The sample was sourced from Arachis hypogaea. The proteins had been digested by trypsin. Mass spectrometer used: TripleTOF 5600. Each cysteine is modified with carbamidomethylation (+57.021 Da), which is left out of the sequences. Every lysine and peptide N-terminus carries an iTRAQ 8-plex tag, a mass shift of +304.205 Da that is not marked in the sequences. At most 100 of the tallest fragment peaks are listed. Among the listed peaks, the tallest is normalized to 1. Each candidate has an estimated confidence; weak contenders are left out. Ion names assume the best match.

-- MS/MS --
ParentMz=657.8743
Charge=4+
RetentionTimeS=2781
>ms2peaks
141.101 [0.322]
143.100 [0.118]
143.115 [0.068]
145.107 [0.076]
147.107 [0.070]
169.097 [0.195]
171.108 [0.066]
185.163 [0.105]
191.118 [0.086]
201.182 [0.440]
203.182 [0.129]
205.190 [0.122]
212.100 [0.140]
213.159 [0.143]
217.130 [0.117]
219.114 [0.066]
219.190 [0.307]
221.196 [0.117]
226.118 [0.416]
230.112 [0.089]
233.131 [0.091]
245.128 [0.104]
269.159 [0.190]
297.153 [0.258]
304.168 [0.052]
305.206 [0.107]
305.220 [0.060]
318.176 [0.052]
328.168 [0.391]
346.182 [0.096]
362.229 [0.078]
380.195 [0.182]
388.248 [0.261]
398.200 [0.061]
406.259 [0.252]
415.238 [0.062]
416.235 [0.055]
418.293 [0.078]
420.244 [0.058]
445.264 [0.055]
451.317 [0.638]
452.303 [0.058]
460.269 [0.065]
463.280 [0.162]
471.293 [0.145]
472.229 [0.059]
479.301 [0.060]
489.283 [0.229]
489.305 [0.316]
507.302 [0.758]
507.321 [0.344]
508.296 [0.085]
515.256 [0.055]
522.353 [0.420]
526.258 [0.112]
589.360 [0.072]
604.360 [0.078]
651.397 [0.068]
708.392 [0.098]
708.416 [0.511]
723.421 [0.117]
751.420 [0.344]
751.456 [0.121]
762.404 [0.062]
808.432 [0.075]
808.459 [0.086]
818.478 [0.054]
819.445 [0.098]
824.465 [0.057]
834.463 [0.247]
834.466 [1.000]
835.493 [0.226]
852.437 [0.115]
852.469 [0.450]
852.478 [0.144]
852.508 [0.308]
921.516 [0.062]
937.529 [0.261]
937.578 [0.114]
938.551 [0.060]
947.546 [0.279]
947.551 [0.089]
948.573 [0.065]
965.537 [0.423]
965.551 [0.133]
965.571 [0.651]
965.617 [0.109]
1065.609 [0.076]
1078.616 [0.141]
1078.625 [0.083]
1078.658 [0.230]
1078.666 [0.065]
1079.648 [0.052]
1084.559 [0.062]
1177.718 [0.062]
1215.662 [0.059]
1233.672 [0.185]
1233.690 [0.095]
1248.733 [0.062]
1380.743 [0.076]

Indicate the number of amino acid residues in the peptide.
20 amino acid residues.

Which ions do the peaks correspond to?
212.100 (int(GAT-H2O)), 226.118 (int(PAG)), 230.112 (int(GAT)), 297.153 (int(PAGA)), 398.200 (int(PAGAT)), 406.259 (b1+), 451.317 (y1+), 460.269 (y6-H2O++), 489.305 (b2-H2O+), 507.302 (b2+), 522.353 (y2+), 526.258 (int(PAGATQ)), 604.360 (b3+), 651.397 (y3+), 708.416 (y4+), 751.420 (b4+), 818.478 (y5-H2O+), 819.445 (y5-NH3+), 834.466 (b5-H2O+), 852.478 (b5+), 937.529 (y6+), 947.551 (b6-H2O+), 965.551 (b6+), 1078.658 (b7+), 1177.718 (b8+), 1215.662 (y10-H2O+), 1233.672 (y10+), 1248.733 (b9+), 1380.743 (y11+)

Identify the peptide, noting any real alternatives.
TTPFTLIVAFPAGATQGEAK
Probability: 99%
Alternative assignments: nothing close